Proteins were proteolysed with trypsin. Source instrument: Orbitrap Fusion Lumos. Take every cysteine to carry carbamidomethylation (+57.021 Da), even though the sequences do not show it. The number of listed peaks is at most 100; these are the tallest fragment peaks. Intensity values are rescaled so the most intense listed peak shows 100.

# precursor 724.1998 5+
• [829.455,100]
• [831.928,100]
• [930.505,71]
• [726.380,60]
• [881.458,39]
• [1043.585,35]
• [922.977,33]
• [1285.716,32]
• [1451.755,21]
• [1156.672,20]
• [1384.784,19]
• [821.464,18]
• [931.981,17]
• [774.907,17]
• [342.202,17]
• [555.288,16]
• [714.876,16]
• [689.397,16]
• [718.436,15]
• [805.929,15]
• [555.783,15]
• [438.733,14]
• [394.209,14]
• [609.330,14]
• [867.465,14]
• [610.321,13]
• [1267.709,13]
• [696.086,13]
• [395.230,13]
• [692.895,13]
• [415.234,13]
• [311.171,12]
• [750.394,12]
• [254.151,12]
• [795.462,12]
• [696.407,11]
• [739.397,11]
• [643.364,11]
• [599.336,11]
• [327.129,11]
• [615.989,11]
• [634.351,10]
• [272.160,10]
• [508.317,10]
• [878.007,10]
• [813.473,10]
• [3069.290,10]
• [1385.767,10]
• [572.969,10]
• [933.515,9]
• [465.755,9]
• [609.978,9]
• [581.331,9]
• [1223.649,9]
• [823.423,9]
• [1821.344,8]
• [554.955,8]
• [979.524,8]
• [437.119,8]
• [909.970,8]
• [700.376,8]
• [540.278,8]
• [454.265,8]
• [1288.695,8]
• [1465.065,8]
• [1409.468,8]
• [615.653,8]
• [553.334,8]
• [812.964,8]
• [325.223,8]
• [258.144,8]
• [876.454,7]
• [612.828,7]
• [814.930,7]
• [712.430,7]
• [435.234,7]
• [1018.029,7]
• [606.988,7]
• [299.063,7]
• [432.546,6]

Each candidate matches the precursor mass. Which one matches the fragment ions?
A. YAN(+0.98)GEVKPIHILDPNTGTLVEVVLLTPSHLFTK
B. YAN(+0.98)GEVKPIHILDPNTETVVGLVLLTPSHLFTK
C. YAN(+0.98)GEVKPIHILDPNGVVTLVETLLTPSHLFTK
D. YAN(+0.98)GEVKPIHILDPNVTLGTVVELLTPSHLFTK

(D)
Totals of matched b and y ions: 16 for A, 16 for B, 17 for C and 23 for D.

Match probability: 85%
Marked peaks:
254.151 → internal TLG-H2O
258.144 → internal GTV
272.160 → internal TLG
311.171 → internal PNV
325.223 → internal VKP
327.129 → internal DPN
342.202 → internal ILD
395.230 → y3
415.234 → y7(2+)
435.234 → internal PSHL
454.265 → internal EVKP
465.755 → y8(2+)
508.317 → y4
554.955 → b15(3+)
555.288 → b15(3+) 13C
555.783 → b10(2+)
634.351 → y11-H2O(2+)
643.364 → y11(2+)
689.397 → internal PIHILD
692.895 → y12(2+)
726.380 → b13(2+)
774.907 → b14(2+)
821.464 → y15(2+)
823.423 → b15-NH3(2+)
829.455 → y7
831.928 → b15(2+)
878.007 → y16(2+)
881.458 → b16(2+)
922.977 → b17-H2O(2+)
930.505 → y8
931.981 → b17(2+)
979.524 → b18-H2O(2+)
1043.585 → y9
1156.672 → y10
1223.649 → b11
1267.709 → y11-H2O
1285.716 → y11
1384.784 → y12
1385.767 → b26-H2O(2+)
1451.755 → b13